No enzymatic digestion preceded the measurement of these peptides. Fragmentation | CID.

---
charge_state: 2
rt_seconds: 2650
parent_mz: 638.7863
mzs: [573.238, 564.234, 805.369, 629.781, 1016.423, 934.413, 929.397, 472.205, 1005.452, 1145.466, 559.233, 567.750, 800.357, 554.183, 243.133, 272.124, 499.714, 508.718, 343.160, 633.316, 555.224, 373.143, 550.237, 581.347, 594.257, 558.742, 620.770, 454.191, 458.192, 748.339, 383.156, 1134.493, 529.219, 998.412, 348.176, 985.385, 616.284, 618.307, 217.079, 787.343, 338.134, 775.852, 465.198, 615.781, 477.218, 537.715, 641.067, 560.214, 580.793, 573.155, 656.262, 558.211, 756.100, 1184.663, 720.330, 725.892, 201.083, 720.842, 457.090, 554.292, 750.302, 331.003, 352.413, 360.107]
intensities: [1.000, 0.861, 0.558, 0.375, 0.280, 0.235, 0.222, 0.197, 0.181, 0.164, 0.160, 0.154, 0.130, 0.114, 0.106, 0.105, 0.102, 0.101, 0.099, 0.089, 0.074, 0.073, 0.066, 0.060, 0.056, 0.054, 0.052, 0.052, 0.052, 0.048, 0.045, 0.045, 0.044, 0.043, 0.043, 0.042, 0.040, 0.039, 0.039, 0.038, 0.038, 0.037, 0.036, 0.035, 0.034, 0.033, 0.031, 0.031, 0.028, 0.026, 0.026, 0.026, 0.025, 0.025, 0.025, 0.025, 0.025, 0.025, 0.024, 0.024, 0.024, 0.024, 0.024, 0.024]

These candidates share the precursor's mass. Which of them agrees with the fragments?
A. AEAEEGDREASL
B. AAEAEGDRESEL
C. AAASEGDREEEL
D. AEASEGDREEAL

B, AAEAEGDRESEL. A count of matched b and y ions gives 4 for A, 20 for B, 6 for C and 5 for D.

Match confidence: almost certain, 99%
Annotated peaks:
y3 +SEL 348.18
y4 +E 477.22
y5 +R 633.32
y6 +D 748.34
y7 +G 805.37
y8 +E 934.41
y9 +A 1005.45
y10 +E 1134.49
y10^2+ 567.75
b3 +AAE 272.12
b4 +A 343.16
b5 +E 472.21
b6 +G 529.22
b8 +DR 800.36
b9 +E 929.40
b9^2+ 465.20
b10 +S 1016.42
b10^2+ 508.72
b11 +E 1145.47
b11^2+ 573.24
y2-18 243.13
y5-17 616.28
y10-18^2+ 558.74
y10-17^2+ 559.23
y11-18^2+ 594.26
b5-18 454.19
b10-18 998.41
b10-18^2+ 499.71
b11-18^2+ 564.23
parent-18^2+ 629.78